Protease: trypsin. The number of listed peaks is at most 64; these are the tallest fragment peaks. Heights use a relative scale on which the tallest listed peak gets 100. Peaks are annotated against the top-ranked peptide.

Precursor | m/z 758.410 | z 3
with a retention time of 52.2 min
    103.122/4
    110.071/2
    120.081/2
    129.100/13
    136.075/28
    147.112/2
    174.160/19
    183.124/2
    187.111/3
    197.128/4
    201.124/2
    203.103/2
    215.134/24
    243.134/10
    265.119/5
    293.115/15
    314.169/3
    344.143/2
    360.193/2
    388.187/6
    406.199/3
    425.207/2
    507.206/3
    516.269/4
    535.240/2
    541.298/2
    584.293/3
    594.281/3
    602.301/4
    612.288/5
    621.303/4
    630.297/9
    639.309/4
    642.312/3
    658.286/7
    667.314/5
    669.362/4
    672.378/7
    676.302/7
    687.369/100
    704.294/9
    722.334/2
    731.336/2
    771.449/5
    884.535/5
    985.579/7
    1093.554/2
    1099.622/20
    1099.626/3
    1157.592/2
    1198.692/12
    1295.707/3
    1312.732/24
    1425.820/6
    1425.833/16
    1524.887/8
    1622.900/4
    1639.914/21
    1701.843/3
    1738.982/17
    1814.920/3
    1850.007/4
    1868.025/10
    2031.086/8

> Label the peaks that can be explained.
136.08 -> Imm-Y; 147.11 -> y1; 243.13 -> b2; 265.12 -> YE-CO internal; 293.12 -> YE internal; 314.17 -> VDV internal; 344.14 -> EVD internal; 388.19 -> b3-H2O; 406.20 -> b3; 507.21 -> YEVD internal; 535.24 -> b4; 672.38 -> y6; 771.45 -> y7; 884.54 -> y8; 985.58 -> y9; 1099.62 -> y10; 1198.69 -> y11; 1295.71 -> y12-NH3; 1312.73 -> y12; 1425.82 -> y13; 1524.89 -> y14; 1622.90 -> y15-NH3; 1639.91 -> y15; 1738.98 -> y16; 1850.01 -> y17-H2O; 1868.03 -> y17; 2031.09 -> y18

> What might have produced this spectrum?
ELYEVDVLNVNTLVRPNGTK (almost certain)